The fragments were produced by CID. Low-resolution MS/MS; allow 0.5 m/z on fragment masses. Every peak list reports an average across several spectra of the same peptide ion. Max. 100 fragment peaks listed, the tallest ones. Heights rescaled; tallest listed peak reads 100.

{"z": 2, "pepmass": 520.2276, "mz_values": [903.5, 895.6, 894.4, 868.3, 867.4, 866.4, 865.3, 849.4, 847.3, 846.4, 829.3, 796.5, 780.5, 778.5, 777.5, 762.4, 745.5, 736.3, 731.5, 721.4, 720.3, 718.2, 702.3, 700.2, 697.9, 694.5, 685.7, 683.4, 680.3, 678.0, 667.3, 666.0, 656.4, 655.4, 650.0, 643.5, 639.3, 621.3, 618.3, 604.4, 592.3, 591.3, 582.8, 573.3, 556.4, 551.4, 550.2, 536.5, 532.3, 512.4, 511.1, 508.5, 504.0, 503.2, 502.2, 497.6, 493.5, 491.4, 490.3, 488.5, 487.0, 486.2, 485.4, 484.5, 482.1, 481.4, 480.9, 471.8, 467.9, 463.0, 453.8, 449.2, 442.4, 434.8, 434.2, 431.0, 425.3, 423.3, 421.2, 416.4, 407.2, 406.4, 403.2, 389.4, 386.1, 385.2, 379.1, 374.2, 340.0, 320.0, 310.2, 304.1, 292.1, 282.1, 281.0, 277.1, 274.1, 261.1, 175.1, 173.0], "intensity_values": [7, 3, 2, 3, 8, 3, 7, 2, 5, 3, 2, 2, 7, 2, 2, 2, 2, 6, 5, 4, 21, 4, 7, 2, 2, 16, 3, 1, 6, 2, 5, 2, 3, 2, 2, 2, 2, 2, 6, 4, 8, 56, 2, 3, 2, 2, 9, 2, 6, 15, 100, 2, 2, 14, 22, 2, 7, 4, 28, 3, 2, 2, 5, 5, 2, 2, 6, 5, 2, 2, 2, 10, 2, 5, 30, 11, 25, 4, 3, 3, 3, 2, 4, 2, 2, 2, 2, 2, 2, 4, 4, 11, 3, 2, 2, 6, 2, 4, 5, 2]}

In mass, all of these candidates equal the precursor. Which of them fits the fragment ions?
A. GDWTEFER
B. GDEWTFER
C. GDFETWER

The answer is C.

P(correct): 99%
Identified fragments: 175.1 is y1 | 292.1 is a3 | 304.1 is y2 | 425.3 is y6-H2O^2+ | 431.0 is b4-H2O | 434.2 is y6^2+ | 449.2 is b4 | 490.3 is y3 | 491.4 is y3 iso1 | 511.1 is parent-H2O^2+ | 550.2 is b5 | 573.3 is y4-H2O | 591.3 is y4 | 592.3 is y4 iso1 | 702.3 is y5-H2O | 718.2 is b6-H2O | 720.3 is y5 | 721.4 is y5 iso1 | 736.3 is b6 | 847.3 is b7-H2O | 849.4 is y6-H2O | 865.3 is b7 | 866.4 is b7 iso1 | 867.4 is y6 | 868.3 is y6 iso1